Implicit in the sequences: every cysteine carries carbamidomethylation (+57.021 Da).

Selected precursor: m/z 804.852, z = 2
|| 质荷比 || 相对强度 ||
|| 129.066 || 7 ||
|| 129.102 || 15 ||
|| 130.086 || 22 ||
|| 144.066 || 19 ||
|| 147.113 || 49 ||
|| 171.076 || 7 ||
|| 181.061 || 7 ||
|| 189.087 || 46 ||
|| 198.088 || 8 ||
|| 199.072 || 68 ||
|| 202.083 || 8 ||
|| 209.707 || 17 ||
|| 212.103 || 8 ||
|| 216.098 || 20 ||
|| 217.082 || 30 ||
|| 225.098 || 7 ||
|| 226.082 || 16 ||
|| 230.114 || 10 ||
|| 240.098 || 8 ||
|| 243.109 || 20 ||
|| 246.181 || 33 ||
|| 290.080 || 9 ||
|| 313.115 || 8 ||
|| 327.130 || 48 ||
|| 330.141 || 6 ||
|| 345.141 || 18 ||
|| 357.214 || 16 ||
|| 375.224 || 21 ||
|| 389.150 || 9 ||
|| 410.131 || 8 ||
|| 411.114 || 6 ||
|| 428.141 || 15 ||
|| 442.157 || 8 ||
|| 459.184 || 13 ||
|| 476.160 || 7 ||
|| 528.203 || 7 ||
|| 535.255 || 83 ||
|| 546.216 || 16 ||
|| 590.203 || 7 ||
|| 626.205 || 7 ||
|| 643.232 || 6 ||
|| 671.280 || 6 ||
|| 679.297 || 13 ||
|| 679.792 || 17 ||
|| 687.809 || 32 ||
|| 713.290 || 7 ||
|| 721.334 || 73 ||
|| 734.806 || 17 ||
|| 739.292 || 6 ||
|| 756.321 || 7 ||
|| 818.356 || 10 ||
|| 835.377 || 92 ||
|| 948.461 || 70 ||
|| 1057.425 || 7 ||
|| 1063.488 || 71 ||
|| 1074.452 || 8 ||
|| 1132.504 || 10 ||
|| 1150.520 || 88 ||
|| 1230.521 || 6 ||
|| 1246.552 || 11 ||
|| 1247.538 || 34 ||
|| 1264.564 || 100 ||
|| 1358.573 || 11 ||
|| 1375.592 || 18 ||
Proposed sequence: DTQNSDLNWCEVK
Conf.: 99%
Molecular formula: C66H101N19O26S | Monoisotopic mass: 1607.6886 Da | Share of listed intensity explained: 83% | Protein's organism: Synechocystis sp. | Measured neutral mass: 1607.689 Da | Stretches of unproven order: D1-T2
Marked peaks:
y1	147.113
y2	246.181
y3	375.224
y4	535.255
y5	721.334
y6	835.377
y7	948.461
y8	1063.488
y9	1150.520
y10	1264.564
b2	217.082
b3	345.141
b4	459.184
b5	546.216
b9	1074.452
y1-H2O	129.102
y1-NH3	130.086
y3-H2O	357.214
y6-NH3	818.356
y9-H2O	1132.504
y10-H2O	1246.552
y10-NH3	1247.538
y11-NH3	1375.592
y11-H2O++	687.809
b2-H2O	199.072
b3-H2O	327.130
b4-NH3	442.157
b5-H2O	528.203
b6-H2O	643.232
b7-H2O	756.321
b9-NH3	1057.425
a2	189.087
int NS	202.083
int TQ-H2O	212.103
int TQ	230.114
int QN	243.109
int CE	290.080
int QNS	330.141
int CEV	389.150
int WCE	476.160
int NWCE	590.203

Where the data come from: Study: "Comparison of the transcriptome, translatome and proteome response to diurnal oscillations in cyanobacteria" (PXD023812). Biological source: Synechocystis sp. PCC 6803 substr. GT-I. Experimental condition: strain: PCC 6803 substrain GT-I; material: cells; medium: BG-11; setting: turbidostat photobioreactor, artificial day-night light regime, 7% CO2. Digestion was done with trypsin. Recorded with HCD fragmentation (instrument: Q Exactive HF).